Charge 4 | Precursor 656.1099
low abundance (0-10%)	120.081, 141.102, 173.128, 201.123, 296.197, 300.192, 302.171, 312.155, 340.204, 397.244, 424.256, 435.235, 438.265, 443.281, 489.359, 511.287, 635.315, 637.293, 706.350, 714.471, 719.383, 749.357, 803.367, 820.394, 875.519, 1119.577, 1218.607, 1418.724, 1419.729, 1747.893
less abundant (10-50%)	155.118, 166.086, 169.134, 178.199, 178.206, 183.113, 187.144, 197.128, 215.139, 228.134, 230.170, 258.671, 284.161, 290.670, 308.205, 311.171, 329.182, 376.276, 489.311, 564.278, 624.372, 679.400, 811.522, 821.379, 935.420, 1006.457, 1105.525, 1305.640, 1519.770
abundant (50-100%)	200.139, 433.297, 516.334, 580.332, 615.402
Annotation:
200.139 → a2
228.134 → b2
230.170 → tag ion
258.671 → y3-CH4SO^2+
284.161 → internal TLS-H2O
290.670 → y3^2+
296.197 → internal PVV
300.192 → internal SLV
302.171 → internal TLS
308.205 → y4-CH4SO^2+
311.171 → b3-H2O
312.155 → b3-NH3
329.182 → b3
340.204 → y4^2+
376.276 → y1
424.256 → b4-H2O
433.297 → y2
435.235 → internal PSHL
438.265 → y6^2+
511.287 → b5-H2O
516.334 → y3-CH4SO
564.278 → internal PSHLE
580.332 → y3
615.402 → y4-CH4SO
624.372 → b6-H2O
635.315 → internal PSHLEA
679.400 → y4
714.471 → y5-CH4SO
811.522 → y6-CH4SO
875.519 → y6
Proposed sequence: NITLSLVANPSHLEAADPVVM(+15.99)GK(+229.16)
Posterior probability: 0.90
Other candidates: none found
Modifications: oxidation on M21 and a TMT 6/10/11-plex tag on K23
Formula: C112[13C]4H194N29[15N]O36S
Calculated mass: 2620.4097 Da
Precursor mass error: +0.3 ppm
Intensity explained: 65%
Backbone bonds with an ion: 7 of 22
Source protein: 2-oxoglutarate dehydrogenase complex component E1 (Ogdh, Q60597)
Residues: 365-387
Residues the ladder does not order: N1-I2, L4-D17, P18-V19

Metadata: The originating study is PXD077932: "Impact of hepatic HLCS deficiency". Species sampled: Mus musculus. Sample details: run type: fraction series; material: liver; genotype: Hlcs floxed; time: 24 h fasted; tmt mix: eGFP-injected control and iCre-injected Hlcs liver knockout; fraction: 13. The peptides result from digestion with trypsin. Precursors were fragmented using HCD; instrument: Orbitrap Fusion Lumos.